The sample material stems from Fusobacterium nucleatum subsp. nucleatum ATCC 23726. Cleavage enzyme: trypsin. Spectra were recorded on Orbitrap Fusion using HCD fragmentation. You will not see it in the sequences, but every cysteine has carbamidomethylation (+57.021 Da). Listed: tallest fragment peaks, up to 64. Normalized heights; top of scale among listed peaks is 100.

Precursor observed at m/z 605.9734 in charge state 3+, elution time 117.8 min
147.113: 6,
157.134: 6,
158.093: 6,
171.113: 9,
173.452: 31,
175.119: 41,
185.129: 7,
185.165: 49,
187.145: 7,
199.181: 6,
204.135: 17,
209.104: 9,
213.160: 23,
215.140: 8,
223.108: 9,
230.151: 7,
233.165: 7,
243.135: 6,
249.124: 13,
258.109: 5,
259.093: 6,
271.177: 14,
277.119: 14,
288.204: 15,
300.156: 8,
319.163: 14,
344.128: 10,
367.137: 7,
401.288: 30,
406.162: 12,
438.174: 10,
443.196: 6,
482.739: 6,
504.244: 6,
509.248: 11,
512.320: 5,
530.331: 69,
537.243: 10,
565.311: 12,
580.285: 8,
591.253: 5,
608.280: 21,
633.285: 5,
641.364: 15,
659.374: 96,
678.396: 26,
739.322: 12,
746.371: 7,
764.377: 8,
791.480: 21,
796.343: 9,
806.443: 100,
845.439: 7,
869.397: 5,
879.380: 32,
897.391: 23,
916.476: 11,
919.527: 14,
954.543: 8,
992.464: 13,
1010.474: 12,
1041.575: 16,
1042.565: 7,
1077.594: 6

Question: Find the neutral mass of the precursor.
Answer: Neutral mass = 3 × (m/z − 1.00728) = 1814.898 Da.

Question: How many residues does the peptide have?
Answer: Number of residues: 16.

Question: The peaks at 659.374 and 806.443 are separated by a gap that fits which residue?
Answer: A difference of 147.069 is observed; it matches phenylalanine (F), residue mass 147.068.

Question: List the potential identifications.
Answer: {"GLDNHAMGTLFEEIIR": 0.99}

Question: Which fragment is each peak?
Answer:
158.093 → y1-NH3
171.113 → b2
175.119 → y1
187.145 → int TL-CO
209.104 → int HA
215.140 → int TL
243.135 → int EI
249.124 → int FE-CO
259.093 → int EE
271.177 → y2-NH3
277.119 → int FE
288.204 → y2
367.137 → int DNH
401.288 → y3
406.162 → int FEE
438.174 → int DNHA
509.248 → a5
512.320 → y4-H2O
530.331 → y4
537.243 → b5
580.285 → a6
591.253 → b6-NH3
608.280 → b6
641.364 → y5-H2O
659.374 → y5
739.322 → b7
796.343 → b8
806.443 → y6
869.397 → a9
879.380 → b9-H2O
897.391 → b9
919.527 → y7
992.464 → b10-H2O
1010.474 → b10
1077.594 → y9

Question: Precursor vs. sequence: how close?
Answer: The error is -0.1 ppm relative to the theoretical m/z of 605.9734.

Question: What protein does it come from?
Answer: site-specific DNA-methyltransferase (adenine-specific) (hsdM, D5RDS5), residues 171 to 186.

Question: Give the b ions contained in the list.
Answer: b2, b5, b6, b7, b8, b9 and b10.

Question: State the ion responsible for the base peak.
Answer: At m/z 806.443 the ion is y6, which denotes the last 6 residues (FEEIIR), charge 1+.